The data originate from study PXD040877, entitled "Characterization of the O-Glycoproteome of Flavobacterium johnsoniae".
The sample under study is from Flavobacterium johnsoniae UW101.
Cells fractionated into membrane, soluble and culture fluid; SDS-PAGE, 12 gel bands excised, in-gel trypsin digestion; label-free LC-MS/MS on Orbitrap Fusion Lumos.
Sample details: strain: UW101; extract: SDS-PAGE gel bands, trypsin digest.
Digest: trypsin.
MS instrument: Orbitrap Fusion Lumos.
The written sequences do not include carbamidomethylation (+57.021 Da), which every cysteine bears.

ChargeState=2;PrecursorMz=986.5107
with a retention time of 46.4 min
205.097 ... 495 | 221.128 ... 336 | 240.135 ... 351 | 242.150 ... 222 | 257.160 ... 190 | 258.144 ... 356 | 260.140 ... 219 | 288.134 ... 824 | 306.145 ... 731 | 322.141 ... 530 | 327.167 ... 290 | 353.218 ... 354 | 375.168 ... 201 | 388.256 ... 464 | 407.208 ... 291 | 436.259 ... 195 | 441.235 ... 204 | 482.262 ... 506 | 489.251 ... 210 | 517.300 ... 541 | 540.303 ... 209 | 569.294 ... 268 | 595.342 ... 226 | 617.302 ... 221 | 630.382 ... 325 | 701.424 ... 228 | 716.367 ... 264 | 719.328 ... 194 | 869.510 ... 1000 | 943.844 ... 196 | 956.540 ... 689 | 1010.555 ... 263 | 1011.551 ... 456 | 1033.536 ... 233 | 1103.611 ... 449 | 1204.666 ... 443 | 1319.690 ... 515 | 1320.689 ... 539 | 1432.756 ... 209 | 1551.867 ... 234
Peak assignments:
388.256,y3
517.300,y4
630.382,y5
701.424,y6
869.510,y8
956.540,y9
1103.611,y10
1204.666,y11
1319.690,y12
1432.756,y13
205.097,b2
306.145,b3
257.160,y2-18
258.144,y2-17
288.134,b3-18
240.135,int PAA
242.150,int LQ
327.167,int SPAA
353.218,int PAAI
482.262,int PAAIE
595.342,int PAAIEL
1320.689,y12 M+1
Putative peptide: FGTFSLDTFSPAAIELQK
Estimated probability: 99%
Other candidates: none
Chemical formula: C92H138N20O28 | Theoretical neutral mass: 1970.9989 Da | Mass error: +4.0 ppm | Species: Flavobacterium johnsoniae